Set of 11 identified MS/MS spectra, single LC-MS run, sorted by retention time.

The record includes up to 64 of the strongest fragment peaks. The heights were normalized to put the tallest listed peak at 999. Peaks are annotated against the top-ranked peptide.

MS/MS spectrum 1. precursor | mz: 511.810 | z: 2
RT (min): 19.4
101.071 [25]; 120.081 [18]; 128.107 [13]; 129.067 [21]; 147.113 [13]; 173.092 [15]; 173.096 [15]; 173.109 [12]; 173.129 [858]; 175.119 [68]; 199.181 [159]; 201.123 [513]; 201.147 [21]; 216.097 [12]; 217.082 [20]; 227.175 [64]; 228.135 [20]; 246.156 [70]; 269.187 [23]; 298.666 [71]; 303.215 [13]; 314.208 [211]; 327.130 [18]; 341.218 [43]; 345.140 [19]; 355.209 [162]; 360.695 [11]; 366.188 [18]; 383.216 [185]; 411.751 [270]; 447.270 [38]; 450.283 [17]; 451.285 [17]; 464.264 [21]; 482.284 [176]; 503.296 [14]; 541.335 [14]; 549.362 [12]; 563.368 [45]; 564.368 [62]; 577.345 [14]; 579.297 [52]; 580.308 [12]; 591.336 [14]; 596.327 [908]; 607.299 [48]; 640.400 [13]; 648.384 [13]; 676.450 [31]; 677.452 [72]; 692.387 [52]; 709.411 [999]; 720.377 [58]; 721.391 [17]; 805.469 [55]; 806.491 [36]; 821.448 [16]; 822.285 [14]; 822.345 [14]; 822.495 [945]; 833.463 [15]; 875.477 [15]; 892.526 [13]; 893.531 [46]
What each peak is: 175.119 [y1 +R], 246.156 [y2 +A], 383.216 [y3 +H], 482.284 [y4 +V], 596.327 [y5 +N], 298.666 [y5(2+)], 709.411 [y6 +I], 355.209 [y6(2+)], 822.495 [y7 +I], 411.751 [y7(2+)], 201.123 [b2 +SI], 314.208 [b3 +I], 541.335 [b5 +IN], 640.400 [b6 +V], 366.188 [y3-NH3], 579.297 [y5-NH3], 692.387 [y6-NH3], 805.469 [y7-NH3], 173.129 [a2], 503.296 [p-NH3(2+)], 199.181 [internal II-CO], 227.175 [internal II], 228.135 [internal IN], 341.218 [internal IIN], 464.264 [internal INVH]
Proposed peptide: SIIINVHAR
Chance of being right: 0.99
Modified residues: none
Likely interfering peptide: GASEIIFRK, charge 2, m/z 510.79; its peaks: 129.067 [b2], 147.113 [y1], 216.097 [b3], 303.215 [y2], 345.140 [b4], 450.283 [y3], 563.368 [y4], 676.450 [y5], 892.526 [y7]

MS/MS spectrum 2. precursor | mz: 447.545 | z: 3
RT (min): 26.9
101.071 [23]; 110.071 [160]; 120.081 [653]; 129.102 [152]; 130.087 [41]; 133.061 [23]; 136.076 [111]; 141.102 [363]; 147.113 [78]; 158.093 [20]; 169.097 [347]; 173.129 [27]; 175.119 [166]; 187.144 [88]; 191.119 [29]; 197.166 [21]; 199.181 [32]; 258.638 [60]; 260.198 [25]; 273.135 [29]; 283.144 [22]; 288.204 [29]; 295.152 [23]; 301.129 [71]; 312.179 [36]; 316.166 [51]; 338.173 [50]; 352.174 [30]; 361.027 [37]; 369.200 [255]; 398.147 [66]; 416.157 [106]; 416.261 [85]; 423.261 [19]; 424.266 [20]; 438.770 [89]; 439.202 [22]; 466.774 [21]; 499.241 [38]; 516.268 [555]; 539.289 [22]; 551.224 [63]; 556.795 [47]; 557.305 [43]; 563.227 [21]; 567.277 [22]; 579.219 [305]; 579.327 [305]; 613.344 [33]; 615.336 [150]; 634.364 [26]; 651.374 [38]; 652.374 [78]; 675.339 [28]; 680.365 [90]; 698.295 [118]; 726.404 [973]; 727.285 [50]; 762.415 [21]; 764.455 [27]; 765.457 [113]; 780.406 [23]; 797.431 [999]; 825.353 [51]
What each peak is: 175.119 [y1 +R], 312.179 [y2 +H], 369.200 [y3 +G], 516.268 [y4 +F], 258.638 [y4(2+)], 615.336 [y5 +V], 301.129 [b2 +HY], 416.157 [b3 +D], 579.219 [b4 +Y], 825.353 [b6 +FV], 158.093 [y1-NH3], 295.152 [y2-NH3], 352.174 [y3-NH3], 499.241 [y4-NH3], 398.147 [b3-H2O], 273.135 [a2], 551.224 [a4], 110.071 [imm H], 120.081 [imm F], 136.076 [imm Y]
Proposed peptide: HYDYFVFGHR
Chance of being right: 0.99
Modified residues: none

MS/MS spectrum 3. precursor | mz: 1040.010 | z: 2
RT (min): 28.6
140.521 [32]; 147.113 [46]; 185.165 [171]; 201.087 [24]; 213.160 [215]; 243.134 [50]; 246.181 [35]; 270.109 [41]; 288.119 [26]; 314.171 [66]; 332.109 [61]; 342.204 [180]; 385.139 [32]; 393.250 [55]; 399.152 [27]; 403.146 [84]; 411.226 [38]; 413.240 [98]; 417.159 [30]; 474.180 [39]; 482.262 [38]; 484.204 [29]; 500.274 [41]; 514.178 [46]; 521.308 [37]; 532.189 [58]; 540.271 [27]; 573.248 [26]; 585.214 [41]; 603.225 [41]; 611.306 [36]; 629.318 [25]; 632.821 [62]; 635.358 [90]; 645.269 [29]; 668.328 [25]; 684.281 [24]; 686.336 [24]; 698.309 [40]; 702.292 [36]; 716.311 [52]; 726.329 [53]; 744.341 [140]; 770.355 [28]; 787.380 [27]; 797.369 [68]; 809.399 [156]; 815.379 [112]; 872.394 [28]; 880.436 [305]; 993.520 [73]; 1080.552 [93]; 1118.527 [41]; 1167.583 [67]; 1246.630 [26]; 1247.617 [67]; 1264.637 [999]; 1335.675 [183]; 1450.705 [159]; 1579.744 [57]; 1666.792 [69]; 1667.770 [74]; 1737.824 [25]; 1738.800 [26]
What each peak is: 147.113 [y1 +K], 246.181 [y2 +V], 393.250 [y3 +F], 521.308 [y4 +Q], 635.358 [y5 +N], 809.399 [y6 +C[+71.0371]], 880.436 [y7 +A], 993.520 [y8 +I], 1080.552 [y9 +S], 1167.583 [y10 +S], 1264.637 [y11 +P], 632.821 [y11(2+)], 1335.675 [y12 +A], 1450.705 [y13 +D], 1579.744 [y14 +E], 1737.824 [y16 +AS], 213.160 [b2 +VL], 342.204 [b3 +E], 413.240 [b4 +A], 500.274 [b5 +S], 629.318 [b6 +E], 744.341 [b7 +D], 815.379 [b8 +A], 1246.630 [y11-H2O], 1247.617 [y11-NH3], 482.262 [b5-H2O], 611.306 [b6-H2O], 726.329 [b7-H2O], 797.369 [b8-H2O], 185.165 [a2], 787.380 [a8], 201.087 [internal EA], 243.134 [internal LE], 270.109 [internal EAS-H2O], 288.119 [internal EAS], 314.171 [internal LEA], 332.109 [internal SED], 403.146 [internal ASED], 417.159 [internal EASE]
Proposed peptide: VLEASEDAPSSIAC[+71.0371]NQFVK
Chance of being right: 0.90

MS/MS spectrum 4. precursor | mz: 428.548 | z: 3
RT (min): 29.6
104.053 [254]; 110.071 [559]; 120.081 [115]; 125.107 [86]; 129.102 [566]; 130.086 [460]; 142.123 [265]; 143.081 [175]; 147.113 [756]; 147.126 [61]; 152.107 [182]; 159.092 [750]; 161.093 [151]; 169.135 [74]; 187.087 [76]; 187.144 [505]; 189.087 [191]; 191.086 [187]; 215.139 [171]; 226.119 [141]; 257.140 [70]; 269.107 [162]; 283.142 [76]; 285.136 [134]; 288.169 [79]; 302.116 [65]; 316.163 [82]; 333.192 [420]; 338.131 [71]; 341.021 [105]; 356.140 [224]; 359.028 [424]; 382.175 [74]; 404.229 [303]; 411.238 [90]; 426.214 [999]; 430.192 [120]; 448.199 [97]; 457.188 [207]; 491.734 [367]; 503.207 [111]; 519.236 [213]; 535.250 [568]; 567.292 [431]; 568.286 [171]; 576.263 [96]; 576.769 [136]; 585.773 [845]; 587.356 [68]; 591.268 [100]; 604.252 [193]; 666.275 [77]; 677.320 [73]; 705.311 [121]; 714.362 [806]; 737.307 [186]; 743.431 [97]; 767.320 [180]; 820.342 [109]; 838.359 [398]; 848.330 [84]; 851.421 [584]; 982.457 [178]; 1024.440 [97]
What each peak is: 147.113 [y1 +K], 333.192 [y2 +W], 404.229 [y3 +A], 567.292 [y4 +Y], 714.362 [y5 +F], 851.421 [y6 +H], 426.214 [y6(2+)], 982.457 [y7 +M], 491.734 [y7(2+)], 535.250 [y8(2+) +S], 585.773 [y9(2+) +T], 215.139 [b2 +LT], 129.102 [y1-H2O], 130.086 [y1-NH3], 316.163 [y2-NH3], 576.769 [y9-H2O(2+)], 187.144 [a2], 161.093 [internal TS-CO], 189.087 [internal TS], 257.140 [internal HF-CO], 269.107 [internal MH], 285.136 [internal HF], 338.131 [internal SMH-H2O], 356.140 [internal SMH], 382.175 [internal FYA], 448.199 [internal HFY], 457.188 [internal TSMH], 503.207 [internal SMHF], 519.236 [internal HFYA], 104.053 [imm M], 110.071 [imm H], 120.081 [imm F], 159.092 [imm W]
Proposed peptide: LTSMHFYAWK
Chance of being right: 0.99
Modified residues: none

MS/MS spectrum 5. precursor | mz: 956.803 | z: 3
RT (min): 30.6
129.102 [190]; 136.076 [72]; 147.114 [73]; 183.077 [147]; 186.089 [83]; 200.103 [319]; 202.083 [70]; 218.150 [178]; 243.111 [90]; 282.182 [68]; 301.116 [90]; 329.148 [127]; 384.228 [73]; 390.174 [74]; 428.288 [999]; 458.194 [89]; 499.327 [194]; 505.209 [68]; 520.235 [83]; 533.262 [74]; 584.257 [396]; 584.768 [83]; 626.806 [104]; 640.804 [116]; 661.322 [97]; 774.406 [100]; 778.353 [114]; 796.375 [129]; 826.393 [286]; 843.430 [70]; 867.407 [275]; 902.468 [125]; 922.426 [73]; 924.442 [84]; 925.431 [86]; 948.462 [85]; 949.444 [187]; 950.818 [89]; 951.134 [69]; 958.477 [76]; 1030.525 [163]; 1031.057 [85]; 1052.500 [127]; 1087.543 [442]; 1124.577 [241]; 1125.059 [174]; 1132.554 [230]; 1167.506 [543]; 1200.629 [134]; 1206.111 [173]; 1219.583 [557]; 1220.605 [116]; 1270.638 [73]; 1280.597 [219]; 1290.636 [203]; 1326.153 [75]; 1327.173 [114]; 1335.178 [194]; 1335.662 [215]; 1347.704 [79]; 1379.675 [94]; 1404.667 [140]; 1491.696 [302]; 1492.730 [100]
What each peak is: 147.114 [y1 +K], 533.262 [y4 +QEE], 661.322 [y5 +Q], 774.406 [y6 +L], 902.468 [y7 +Q], 1030.525 [y8 +Q], 1087.543 [y9 +G], 1200.629 [y10 +I], 1347.704 [y11 +F], 1124.577 [y19(2+)], 1206.111 [y20(2+) +Y], 1270.638 [y21(2+) +E], 1335.178 [y22(2+) +E], 200.103 [b2 +AQ], 329.148 [b3 +E], 458.194 [b4 +E], 129.102 [y1-H2O], 1326.153 [y22-H2O(2+)], 183.077 [b2-NH3], 826.393 [b14-NH3(2+)], 950.818 [p-H2O(3+)], 951.134 [p-NH3(3+)], 136.076 [imm Y]
Proposed peptide: AQEEYGMLQQKSQFIGQQLQQEEK
Chance of being right: 0.99
Modified residues: none

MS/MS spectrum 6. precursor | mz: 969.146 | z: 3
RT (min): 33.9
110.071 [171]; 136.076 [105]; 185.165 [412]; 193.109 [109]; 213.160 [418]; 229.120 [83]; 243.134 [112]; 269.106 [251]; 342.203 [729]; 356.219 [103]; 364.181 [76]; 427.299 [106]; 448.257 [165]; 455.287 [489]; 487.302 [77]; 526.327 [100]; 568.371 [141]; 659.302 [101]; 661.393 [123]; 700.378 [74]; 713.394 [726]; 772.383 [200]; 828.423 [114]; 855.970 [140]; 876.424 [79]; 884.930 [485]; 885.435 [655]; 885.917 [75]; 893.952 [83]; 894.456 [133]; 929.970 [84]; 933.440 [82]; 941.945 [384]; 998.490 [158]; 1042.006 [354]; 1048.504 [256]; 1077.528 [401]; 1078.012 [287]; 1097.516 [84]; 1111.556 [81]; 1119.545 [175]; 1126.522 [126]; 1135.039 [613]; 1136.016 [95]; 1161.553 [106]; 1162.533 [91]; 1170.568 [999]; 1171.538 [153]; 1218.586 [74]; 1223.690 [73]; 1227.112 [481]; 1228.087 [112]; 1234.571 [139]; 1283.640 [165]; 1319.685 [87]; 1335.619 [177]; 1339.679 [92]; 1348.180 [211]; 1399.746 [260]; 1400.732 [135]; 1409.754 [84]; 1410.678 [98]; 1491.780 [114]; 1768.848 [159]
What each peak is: 487.302 [y4], 713.394 [y6 +PE], 828.423 [y7 +D], 885.435 [y8 +G], 1048.504 [y9 +Y], 1119.545 [y10 +A], 1234.571 [y11 +D], 1335.619 [y12 +T], 269.106 [b2 +HM], 659.302 [b5 +LNY], 772.383 [b6 +L], 893.952 [b15(2+)], 364.181 [b3-H2O], 998.490 [b8-NH3], 1111.556 [b9-NH3], 1768.848 [b15-H2O], 884.930 [b15-H2O(2+)], 110.071 [imm H], 136.076 [imm Y], 894.456 [b15(2+) isotope]
Proposed peptide: HMLNYLKDLNSLQTDAYGDPEIQAR
Chance of being right: 0.90
Modified residues: none

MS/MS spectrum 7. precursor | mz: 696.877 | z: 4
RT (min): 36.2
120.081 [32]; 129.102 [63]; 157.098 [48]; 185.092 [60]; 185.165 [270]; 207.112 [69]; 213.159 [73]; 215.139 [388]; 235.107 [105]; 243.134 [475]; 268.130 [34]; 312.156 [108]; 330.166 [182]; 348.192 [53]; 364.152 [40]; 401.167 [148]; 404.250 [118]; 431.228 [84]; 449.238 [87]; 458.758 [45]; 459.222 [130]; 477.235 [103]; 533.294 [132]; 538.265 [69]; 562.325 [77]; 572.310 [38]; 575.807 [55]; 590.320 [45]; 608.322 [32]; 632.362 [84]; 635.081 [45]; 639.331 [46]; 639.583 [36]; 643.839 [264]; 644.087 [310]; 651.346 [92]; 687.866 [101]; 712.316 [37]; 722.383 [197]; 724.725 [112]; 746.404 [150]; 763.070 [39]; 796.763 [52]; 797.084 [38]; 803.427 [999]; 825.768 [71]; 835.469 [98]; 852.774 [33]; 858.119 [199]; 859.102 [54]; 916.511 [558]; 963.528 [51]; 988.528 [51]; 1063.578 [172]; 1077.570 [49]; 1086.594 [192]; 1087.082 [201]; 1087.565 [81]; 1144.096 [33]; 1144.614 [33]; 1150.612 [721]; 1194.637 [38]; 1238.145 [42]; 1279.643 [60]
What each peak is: 538.265 [y4], 651.346 [y5 +L], 722.383 [y6 +A], 835.469 [y7 +I], 963.528 [y9 +GA], 1077.570 [y10 +N], 988.528 [y18(2+)], 1086.594 [y20(2+) +PV], 724.725 [y20(3+)], 1144.096 [y21(2+) +D], 763.070 [y21(3+)], 1194.637 [y22(2+) +T], 796.763 [y22(3+)], 1238.145 [y23(2+) +S], 825.768 [y23(3+)], 858.119 [y24(3+) +P], 643.839 [y24(4+)], 213.159 [b2 +VI], 687.866 [y13-NH3(2+)], 639.331 [b12-NH3(2+)], 185.165 [a2], 312.156 [internal DPV], 364.152 [internal EFS], 401.167 [internal PSTD], 477.235 [internal LEFS], 120.081 [imm F], 644.087 [y24(4+) isotope]
Proposed peptide: VIPSTDPVDLEKVADKNGAIALEFSR
Chance of being right: 0.90
Modified residues: none

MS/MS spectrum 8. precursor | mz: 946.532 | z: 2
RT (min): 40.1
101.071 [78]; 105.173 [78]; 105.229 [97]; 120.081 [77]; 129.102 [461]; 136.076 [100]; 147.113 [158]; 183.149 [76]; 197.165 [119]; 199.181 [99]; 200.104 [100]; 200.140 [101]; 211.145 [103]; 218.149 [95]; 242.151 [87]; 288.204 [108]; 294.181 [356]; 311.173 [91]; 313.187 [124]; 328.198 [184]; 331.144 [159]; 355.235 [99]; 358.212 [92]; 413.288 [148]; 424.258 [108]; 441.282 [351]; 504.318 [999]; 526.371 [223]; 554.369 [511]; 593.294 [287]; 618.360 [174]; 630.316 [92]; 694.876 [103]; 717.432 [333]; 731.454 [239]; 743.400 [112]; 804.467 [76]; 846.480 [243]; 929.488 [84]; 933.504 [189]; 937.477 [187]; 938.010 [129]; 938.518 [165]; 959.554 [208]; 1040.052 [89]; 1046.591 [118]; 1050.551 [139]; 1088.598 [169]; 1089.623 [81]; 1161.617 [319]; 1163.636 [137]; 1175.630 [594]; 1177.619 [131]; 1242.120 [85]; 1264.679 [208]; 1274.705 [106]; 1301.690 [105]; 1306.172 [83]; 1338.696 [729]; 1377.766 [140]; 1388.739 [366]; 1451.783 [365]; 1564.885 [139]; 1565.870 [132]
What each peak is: 147.113 [y1 +K], 294.181 [y2 +F], 504.318 [y4 +PL], 618.360 [y5 +N], 731.454 [y6 +L], 846.480 [y7 +D], 959.554 [y8 +I], 1088.598 [y9 +E], 1175.630 [y10 +S], 1338.696 [y11 +Y], 1451.783 [y12 +L], 1564.885 [y13 +L], 200.140 [b2 +KA], 328.198 [b3 +Q], 441.282 [b4 +L], 554.369 [b5 +L], 717.432 [b6 +Y], 804.467 [b7 +S], 933.504 [b8 +E], 1046.591 [b9 +I], 1161.617 [b10 +D], 1274.705 [b11 +L], 1388.739 [b12 +N], 694.876 [b12(2+)], 743.400 [b13(2+) +P], 129.102 [y1-H2O], 311.173 [b3-NH3], 424.258 [b4-NH3], 413.288 [a4], 526.371 [a5], 938.010 [p-NH3(2+)], 183.149 [internal PL-CO], 200.104 [internal AQ], 211.145 [internal PL], 242.151 [internal QL], 313.187 [internal AQL], 355.235 [internal QLL], 358.212 [internal PLF], 101.071 [imm Q], 120.081 [imm F], 136.076 [imm Y], 938.518 [p-NH3(2+) isotope]
Proposed peptide: KAQLLYSEIDLNPLFK
Chance of being right: 0.99
Modified residues: none
Likely interfering peptide: MAQWLTLITKDPYDAK, charge 2, m/z 947.49; its peaks: 218.149 [y2], 331.144 [b3], 593.294 [y5], 1050.551 [y9], 1163.636 [y10], 1264.679 [y11], 1301.690 [b11], 1377.766 [y12]

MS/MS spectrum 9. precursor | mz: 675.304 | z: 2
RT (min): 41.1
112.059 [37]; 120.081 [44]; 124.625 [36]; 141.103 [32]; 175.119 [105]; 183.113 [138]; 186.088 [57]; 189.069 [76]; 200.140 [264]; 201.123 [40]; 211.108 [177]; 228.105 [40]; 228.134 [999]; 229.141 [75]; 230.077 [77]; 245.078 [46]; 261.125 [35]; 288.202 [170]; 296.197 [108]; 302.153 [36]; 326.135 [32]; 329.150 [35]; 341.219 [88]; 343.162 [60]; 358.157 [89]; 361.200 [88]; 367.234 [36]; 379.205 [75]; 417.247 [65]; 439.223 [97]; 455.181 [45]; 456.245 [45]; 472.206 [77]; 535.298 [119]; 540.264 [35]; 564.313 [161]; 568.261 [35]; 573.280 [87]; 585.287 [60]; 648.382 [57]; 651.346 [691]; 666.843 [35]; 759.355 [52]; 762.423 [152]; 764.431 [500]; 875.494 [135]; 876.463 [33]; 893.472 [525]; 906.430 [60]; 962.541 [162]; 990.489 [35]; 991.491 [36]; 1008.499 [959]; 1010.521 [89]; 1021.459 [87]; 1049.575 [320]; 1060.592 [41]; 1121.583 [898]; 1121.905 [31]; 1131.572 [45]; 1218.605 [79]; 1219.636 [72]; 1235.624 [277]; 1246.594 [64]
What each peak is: 175.119 [y1 +R], 361.200 [y2 +W], 573.280 [y4 +PD], 759.355 [y5 +W], 906.430 [y6 +F], 1021.459 [y7 +D], 230.077 [b2 +ND], 329.150 [b3 +V], 120.081 [imm F]
Proposed peptide: NDVDFWPDWR
Chance of being right: 0.90
Modified residues: none

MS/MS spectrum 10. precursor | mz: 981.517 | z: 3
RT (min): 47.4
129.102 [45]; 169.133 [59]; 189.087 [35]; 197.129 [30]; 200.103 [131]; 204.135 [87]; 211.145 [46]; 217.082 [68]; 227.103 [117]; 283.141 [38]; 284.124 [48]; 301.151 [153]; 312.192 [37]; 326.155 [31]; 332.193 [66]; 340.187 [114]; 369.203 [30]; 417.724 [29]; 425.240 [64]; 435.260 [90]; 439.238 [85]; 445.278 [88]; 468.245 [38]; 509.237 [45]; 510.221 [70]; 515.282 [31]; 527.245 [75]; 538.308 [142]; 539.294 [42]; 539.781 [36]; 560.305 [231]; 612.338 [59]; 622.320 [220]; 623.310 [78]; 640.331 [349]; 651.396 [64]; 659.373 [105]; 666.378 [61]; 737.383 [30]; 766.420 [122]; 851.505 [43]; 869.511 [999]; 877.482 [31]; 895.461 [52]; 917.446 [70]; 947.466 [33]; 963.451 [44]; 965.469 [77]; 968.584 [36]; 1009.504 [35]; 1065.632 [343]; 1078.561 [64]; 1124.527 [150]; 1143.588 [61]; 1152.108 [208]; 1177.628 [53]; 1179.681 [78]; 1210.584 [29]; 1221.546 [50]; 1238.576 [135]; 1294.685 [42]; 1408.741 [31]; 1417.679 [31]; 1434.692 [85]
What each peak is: 204.135 [y2 +GK], 332.193 [y3 +Q], 445.278 [y4 +L], 560.305 [y5 +D], 659.373 [y6 +V], 869.511 [y8 +PL], 435.260 [y8(2+)], 968.584 [y9 +V], 1065.632 [y10 +P], 1179.681 [y11 +N], 1408.741 [y13 +ND], 1152.108 [y21(2+)], 200.103 [b2 +QA], 301.151 [b3 +T], 527.245 [b5 +PE], 640.331 [b6 +I], 737.383 [b7 +P], 965.469 [b9 +PM], 1078.561 [b10 +L], 1177.628 [b11 +V], 129.102 [y1-H2O], 851.505 [y8-H2O], 1143.588 [y21-NH3(2+)], 283.141 [b3-H2O], 284.124 [b3-NH3], 509.237 [b5-H2O], 510.221 [b5-NH3], 622.320 [b6-H2O], 623.310 [b6-NH3], 947.466 [b9-H2O], 612.338 [a6], 169.133 [internal PV-CO], 197.129 [internal PV], 211.145 [internal IP], 227.103 [internal PE], 326.155 [internal PPM], 340.187 [internal PEI], 425.240 [internal PLVD], 439.238 [internal IPPM], 538.308 [internal PPMLV], 666.378 [internal PLVDLQ]
Proposed peptide: QATPEIPPMLVLDENDNPVPLVDLQGK
Chance of being right: 0.99
Modified residues: none

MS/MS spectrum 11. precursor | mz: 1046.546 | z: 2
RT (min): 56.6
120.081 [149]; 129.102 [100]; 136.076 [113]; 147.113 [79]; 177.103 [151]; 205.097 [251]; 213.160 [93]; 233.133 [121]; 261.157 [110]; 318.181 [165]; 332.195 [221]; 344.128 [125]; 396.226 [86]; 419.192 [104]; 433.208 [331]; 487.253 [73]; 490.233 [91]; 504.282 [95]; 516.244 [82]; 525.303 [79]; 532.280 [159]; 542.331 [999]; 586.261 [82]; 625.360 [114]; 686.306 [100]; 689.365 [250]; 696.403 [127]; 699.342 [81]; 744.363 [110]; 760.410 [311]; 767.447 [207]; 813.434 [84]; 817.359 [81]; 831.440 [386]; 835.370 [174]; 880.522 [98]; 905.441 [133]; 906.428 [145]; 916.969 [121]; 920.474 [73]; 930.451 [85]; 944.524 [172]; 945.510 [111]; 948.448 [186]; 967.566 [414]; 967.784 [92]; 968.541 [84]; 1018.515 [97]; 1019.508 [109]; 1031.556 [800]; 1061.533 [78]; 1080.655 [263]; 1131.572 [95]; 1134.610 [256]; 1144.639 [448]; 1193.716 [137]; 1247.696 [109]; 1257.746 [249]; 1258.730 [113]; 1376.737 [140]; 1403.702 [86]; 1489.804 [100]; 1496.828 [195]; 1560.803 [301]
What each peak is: 147.113 [y1 +K], 261.157 [y2 +N], 332.195 [y3 +A], 542.331 [y5 +PI], 689.365 [y6 +M(ox)], 760.410 [y7 +A], 831.440 [y8 +A], 944.524 [y9 +L], 1031.556 [y10 +S], 1144.639 [y11 +I], 1560.803 [y15], 205.097 [b2 +GF], 318.181 [b3 +L], 433.208 [b4 +D], 532.280 [b5 +V], 835.370 [b8 +GDM], 948.448 [b9 +L], 1061.533 [b10 +I], 129.102 [y1-H2O], 525.303 [y5-NH3], 696.403 [y7-CH4SO], 880.522 [y9-CH4SO], 686.306 [b7-H2O], 817.359 [b8-H2O], 930.451 [b9-H2O], 177.103 [a2], 504.282 [a5], 396.226 [internal PIAN], 120.081 [imm F]
Proposed peptide: GFLDVGDMLISLAAM(ox)PIANK
Chance of being right: 0.99
Modified residues: oxidation on M15

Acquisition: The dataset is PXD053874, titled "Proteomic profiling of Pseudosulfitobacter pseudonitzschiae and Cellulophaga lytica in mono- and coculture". The study's record names Cellulophaga lytica and Pseudosulfitobacter pseudonitzschiae. Sample conditions: material: cells from agar colonies; medium: RMAR agar (1.2% agar). The protein sample was treated with trypsin for digestion. How were the spectra acquired? On Orbitrap Exploris 480, using HCD.